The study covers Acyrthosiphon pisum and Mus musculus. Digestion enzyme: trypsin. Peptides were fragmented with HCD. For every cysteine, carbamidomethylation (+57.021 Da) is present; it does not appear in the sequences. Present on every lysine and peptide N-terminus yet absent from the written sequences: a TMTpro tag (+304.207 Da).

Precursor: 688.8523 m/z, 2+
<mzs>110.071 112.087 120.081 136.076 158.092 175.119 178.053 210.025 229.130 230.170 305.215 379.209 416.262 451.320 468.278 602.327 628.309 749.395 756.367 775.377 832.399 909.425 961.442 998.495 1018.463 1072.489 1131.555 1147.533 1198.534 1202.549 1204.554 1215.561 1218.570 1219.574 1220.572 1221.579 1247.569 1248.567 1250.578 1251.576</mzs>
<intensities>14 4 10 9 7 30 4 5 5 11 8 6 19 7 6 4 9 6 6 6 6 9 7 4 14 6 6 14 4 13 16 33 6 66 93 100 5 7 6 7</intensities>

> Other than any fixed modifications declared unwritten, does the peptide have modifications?
Modifications to report: none.

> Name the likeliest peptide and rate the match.
YCFGEGLAR
Est. probability: 0.99
Alternative assignments: -

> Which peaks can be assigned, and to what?
112.087 imm R-NH3; 120.081 imm F; 136.076 imm Y; 158.092 y1-NH3; 175.119 y1; 229.130 y2-NH3; 305.215 intact tag; 416.262 y4; 468.278 b1; 602.327 y6; 628.309 b2; 749.395 y7; 775.377 b3; 832.399 b4; 909.425 y8; 961.442 b5; 1018.463 b6; 1131.555 b7

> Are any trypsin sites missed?
None.